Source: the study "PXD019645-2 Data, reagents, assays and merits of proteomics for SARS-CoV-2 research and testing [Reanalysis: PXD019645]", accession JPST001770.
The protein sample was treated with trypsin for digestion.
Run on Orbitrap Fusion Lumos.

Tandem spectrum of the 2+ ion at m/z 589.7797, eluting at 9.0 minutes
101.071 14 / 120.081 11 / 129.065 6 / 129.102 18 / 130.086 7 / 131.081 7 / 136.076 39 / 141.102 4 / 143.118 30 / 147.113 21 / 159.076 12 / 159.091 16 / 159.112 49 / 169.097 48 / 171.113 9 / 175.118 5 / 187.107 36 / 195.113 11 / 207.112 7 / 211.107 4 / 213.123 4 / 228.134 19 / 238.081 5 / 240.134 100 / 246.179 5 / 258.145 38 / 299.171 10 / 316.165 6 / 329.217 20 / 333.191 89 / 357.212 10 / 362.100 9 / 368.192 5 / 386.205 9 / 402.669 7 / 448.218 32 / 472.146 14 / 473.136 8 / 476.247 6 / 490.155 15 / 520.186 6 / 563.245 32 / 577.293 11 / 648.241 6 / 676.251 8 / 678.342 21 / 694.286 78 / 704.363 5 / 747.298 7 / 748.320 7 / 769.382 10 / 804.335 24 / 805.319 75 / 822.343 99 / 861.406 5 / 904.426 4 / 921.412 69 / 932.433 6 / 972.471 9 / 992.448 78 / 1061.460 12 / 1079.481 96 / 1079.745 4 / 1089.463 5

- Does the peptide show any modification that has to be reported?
  None.

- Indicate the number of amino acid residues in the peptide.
  Length: 10 residues.

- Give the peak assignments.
  147.113 -> y1 +K | 333.191 -> y2 +W | 448.218 -> y3 +D | 563.245 -> y4 +D | 694.286 -> y5 +M | 822.343 -> y6 +Q | 921.412 -> y7 +V | 992.448 -> y8 +A | 1079.481 -> y9 +S | 187.107 -> b2 +VS | 258.145 -> b3 +A | 357.212 -> b4 +V | 129.102 -> y1-H2O | 130.086 -> y1-NH3 | 316.165 -> y2-NH3 | 804.335 -> y6-H2O | 805.319 -> y6-NH3 | 402.669 -> y6-H2O^2+ | 1061.460 -> y9-H2O | 169.097 -> b2-H2O | 240.134 -> b3-H2O | 159.112 -> a2 | 329.217 -> a4 | 131.081 -> internal-SA-CO | 143.118 -> internal-AV-CO | 159.076 -> internal-SA | 171.113 -> internal-AV | 228.134 -> internal-VQ | 299.171 -> internal-AVQ | 362.100 -> internal-MDD | 386.205 -> internal-SAVQ | 490.155 -> internal-QMDD | 101.071 -> imm Q | 159.091 -> imm W

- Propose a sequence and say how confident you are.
  VSAVQMDDWK (99%)